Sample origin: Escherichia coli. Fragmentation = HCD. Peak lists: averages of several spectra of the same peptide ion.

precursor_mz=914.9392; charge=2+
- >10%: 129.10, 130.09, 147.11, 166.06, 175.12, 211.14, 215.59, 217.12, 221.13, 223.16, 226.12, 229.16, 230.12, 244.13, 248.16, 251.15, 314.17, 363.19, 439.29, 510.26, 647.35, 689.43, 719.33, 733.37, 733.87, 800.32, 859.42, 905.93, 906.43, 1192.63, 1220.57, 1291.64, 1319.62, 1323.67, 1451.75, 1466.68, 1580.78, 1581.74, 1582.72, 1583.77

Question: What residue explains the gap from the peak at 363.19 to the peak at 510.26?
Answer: Observed 147.07, residue mass 147.07, matched to phenylalanine (F).

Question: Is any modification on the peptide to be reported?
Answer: No.

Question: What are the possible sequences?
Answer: TFDGDIRESAQVFDTK
ID confidence: confident, 99%

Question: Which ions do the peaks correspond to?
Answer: 129.10: y1-H2O+ | 130.09: y1-NH3+ | 147.11: y1+ | 221.13: a2+ | 248.16: y2+ | 363.19: y3+ | 510.26: y4+ | 647.35: y11++ | 733.37: y13++ | 733.87: b13++ | 905.93: p-H2O++ | 906.43: p-NH3++ | 1220.57: b11+ | 1291.64: a12+ | 1319.62: b12+ | 1466.68: b13+ | 1580.78: y14+ | 1581.74: b14+

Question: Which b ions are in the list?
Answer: b11, b12, b13 and b14.